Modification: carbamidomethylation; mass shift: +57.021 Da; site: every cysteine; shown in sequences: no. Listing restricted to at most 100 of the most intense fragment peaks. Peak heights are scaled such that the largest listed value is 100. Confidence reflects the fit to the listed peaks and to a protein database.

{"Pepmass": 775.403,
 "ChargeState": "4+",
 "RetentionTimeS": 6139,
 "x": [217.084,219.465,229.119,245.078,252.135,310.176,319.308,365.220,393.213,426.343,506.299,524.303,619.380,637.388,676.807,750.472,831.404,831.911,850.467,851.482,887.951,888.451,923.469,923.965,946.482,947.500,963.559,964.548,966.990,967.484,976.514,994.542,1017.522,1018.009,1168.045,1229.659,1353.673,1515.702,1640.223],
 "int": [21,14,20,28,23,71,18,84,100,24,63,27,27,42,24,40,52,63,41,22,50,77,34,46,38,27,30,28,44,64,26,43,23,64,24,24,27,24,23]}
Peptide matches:
  EPAILLLDEATSALDTESEHLVQEAIYK, probability 90%
Modified residues: none
Elemental formula: C137H220N32O49
Calculated monoisotopic mass: 3097.5707 Da
Cleavages seen: 13 of 27
Observed mass: 3097.583 Da
Fragment ions:
- DT internal, 217.084
- LD internal, 229.119
- DE internal, 245.078
- y2, 310.176
- b4-H2O, 393.213
- b5-H2O, 506.299
- b5, 524.303
- b6-H2O, 619.380
- b6, 637.388
- b7, 750.472
- y14^2+, 831.404
- y14^2+ 13C, 831.911
- y7, 850.467
- y15^2+, 887.951
- y15^2+ 13C, 888.451
- y16^2+, 923.469
- y16^2+ 13C, 923.965
- y8, 963.559
- y17^2+, 966.990
- y17^2+ 13C, 967.484
- b9, 994.542
- y18^2+, 1017.522
- y10, 1229.659

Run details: The proteins underwent trypsin digestion. The fragmentation method was HCD.